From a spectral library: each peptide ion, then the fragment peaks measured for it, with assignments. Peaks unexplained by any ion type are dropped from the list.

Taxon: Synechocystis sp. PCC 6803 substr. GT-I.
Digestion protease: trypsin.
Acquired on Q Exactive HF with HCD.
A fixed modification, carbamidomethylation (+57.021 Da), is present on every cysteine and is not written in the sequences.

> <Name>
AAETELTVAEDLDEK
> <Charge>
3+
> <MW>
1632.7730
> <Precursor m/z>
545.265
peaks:
(1019.489 : 145) [y9]|(918.442 : 275) [y8]|(819.373 : 999) [y7]|(797.405 : 57) [b8-H2O]|(748.336 : 444) [y6]|
(730.325 : 78) [y6-H2O]|(716.346 : 72) [b7]|(698.335 : 226) [b7-H2O]|(619.293 : 370) [y5]|(615.296 : 108) [b6]|
(504.266 : 182) [y4]|(502.214 : 132) [b5]|(484.204 : 146) [b5-H2O]|(401.204 : 47) [internal-TVAE]|(391.183 : 167) [y3]|
(373.171 : 108) [b4]|(360.141 : 52) [internal-ETE]|(355.161 : 86) [b4-H2O]|(344.182 : 62) [internal-TEL]|(344.146 : 54) [internal-DLD]|
(342.130 : 58) [internal-ETE-H2O]|(316.114 : 102) [internal-AED]|(302.135 : 54) [internal-AET]|(284.125 : 52) [internal-AET-H2O]|(276.155 : 291) [y2]|
(272.125 : 77) [b3]|(258.145 : 204) [y2-H2O]|(245.078 : 64) [internal-ED]|(231.098 : 127) [internal-ET]|(229.118 : 48) [internal-DL]|
(215.139 : 53) [internal-LT]|(213.087 : 73) [internal-ET-H2O]|(201.124 : 84) [internal-TV]|(201.087 : 208) [internal-AE]|(173.129 : 146) [internal-TV-CO]|
(173.092 : 143) [internal-AE-CO]|(171.113 : 63) [internal-VA]|(147.113 : 98) [y1]|(143.118 : 52) [internal-VA-CO]|(143.082 : 230) [b2]|
(129.102 : 88) [y1-H2O]|(115.087 : 232) [a2]
Match probability: 99%

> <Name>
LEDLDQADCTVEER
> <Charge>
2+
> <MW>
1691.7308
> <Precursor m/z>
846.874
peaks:
(1450.612 : 311) [y12]|(1335.580 : 173) [y11]|(1222.502 : 773) [y10]|(1205.475 : 96) [y10-NH3]|(1204.483 : 23) [y10-H2O]|
(1107.474 : 483) [y9]|(1090.448 : 245) [y9-NH3]|(1089.460 : 67) [y9-H2O]|(979.416 : 854) [y8]|(961.407 : 31) [y8-H2O]|
(908.378 : 693) [y7]|(890.370 : 26) [y7-H2O]|(793.352 : 339) [y6]|(714.334 : 24) [b6]|(633.324 : 148) [y5]|
(586.272 : 140) [b5]|(568.263 : 70) [b5-H2O]|(545.236 : 26) [y9-H2O²⁺]|(532.273 : 113) [y4]|(473.188 : 89) [internal-EDLD]|
(472.205 : 31) [internal-DLDQ]|(471.246 : 77) [b4]|(443.251 : 92) [a4]|(433.205 : 235) [y3]|(358.161 : 999) [b3]|
(357.176 : 29) [internal-LDQ]|(344.146 : 112) [internal-DLD]|(340.150 : 72) [b3-H2O]|(315.128 : 30) [internal-DQA]|(304.162 : 214) [y2]|
(245.077 : 100) [internal-ED]|(244.093 : 90) [internal-DQ]|(243.134 : 451) [b2]|(229.119 : 267) [internal-DL]|(215.139 : 458) [a2]|
(201.124 : 219) [internal-TV]|(183.113 : 28) [internal-TV-H2O]|(175.120 : 160) [y1]
Match probability: 99%

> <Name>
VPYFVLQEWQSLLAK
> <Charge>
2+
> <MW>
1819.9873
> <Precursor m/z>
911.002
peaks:
(1624.877 : 242) [y13]|(1461.809 : 442) [y12]|(1314.744 : 459) [y11]|(1215.674 : 967) [y10]|(1102.590 : 620) [y9]|
(1085.566 : 193) [y9-NH3]|(976.523 : 206) [b8]|(974.530 : 532) [y8]|(861.970 : 221) [y14²⁺ iso1]|(861.468 : 129) [y14²⁺]|
(847.470 : 111) [b7]|(845.488 : 360) [y7]|(748.401 : 107) [internal-PYFVLQ]|(719.410 : 182) [b6]|(659.410 : 152) [y6]|
(620.345 : 279) [internal-PYFVL]|(606.329 : 333) [b5]|(578.335 : 259) [a5]|(531.351 : 204) [y5]|(507.260 : 999) [b4]|
(479.265 : 417) [a4]|(444.317 : 100) [y4]|(410.206 : 88) [internal-YFV]|(408.192 : 784) [internal-PYF]|(360.192 : 344) [b3]|
(331.234 : 259) [y3]|(315.145 : 75) [internal-WQ]|(311.138 : 129) [internal-YF]|(283.144 : 80) [internal-YF-CO]|(261.124 : 589) [internal-PY]|
(247.143 : 77) [internal-FV]|(233.129 : 314) [internal-PY-CO]|(218.150 : 395) [y2]|(197.129 : 553) [b2]|(169.134 : 356) [a2]|
(159.092 : 90) [imm. W]|(147.113 : 184) [y1]|(136.076 : 394) [imm. Y]|(130.087 : 75) [y1-NH3]|(129.102 : 107) [y1-H2O]
Match probability: 99%

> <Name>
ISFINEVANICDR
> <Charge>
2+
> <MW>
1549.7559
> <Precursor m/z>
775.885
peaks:
(1437.680 : 66) [y12]|(1350.651 : 85) [y11]|(1203.580 : 257) [y10]|(1186.550 : 32) [y10-NH3]|(1090.495 : 999) [y9]|
(1073.472 : 81) [y9-NH3]|(1072.483 : 28) [y9-H2O]|(976.452 : 311) [y8]|(958.442 : 37) [y8-H2O]|(847.410 : 581) [y7]|
(748.341 : 727) [y6]|(731.316 : 31) [y6-NH3]|(704.361 : 48) [b6]|(687.336 : 40) [b6-NH3]|(677.303 : 252) [y5]|
(660.278 : 24) [y5-NH3]|(575.320 : 30) [b5]|(563.260 : 85) [y4]|(558.293 : 76) [b5-NH3]|(504.246 : 45) [internal-FINE]|
(462.236 : 30) [internal-SFIN]|(461.275 : 29) [b4]|(450.177 : 173) [y3]|(433.281 : 88) [a4]|(433.150 : 21) [y3-NH3]|
(375.203 : 45) [internal-FIN]|(357.176 : 69) [internal-INE]|(348.192 : 233) [b3]|(343.161 : 50) [internal-NEV]|(330.181 : 565) [b3-H2O]|
(290.146 : 42) [y2]|(261.160 : 63) [internal-FI]|(244.093 : 83) [internal-NE]|(235.108 : 83) [internal-SF]|(233.165 : 155) [internal-FI-CO]|
(228.134 : 52) [internal-IN]|(207.113 : 40) [internal-SF-CO]|(201.124 : 129) [b2]|(183.113 : 52) [b2-H2O]|(175.119 : 182) [y1]|
(173.129 : 51) [a2]|(171.113 : 29) [internal-VA]|(143.118 : 57) [internal-VA-CO]|(120.081 : 640) [imm. F]
Match probability: 99%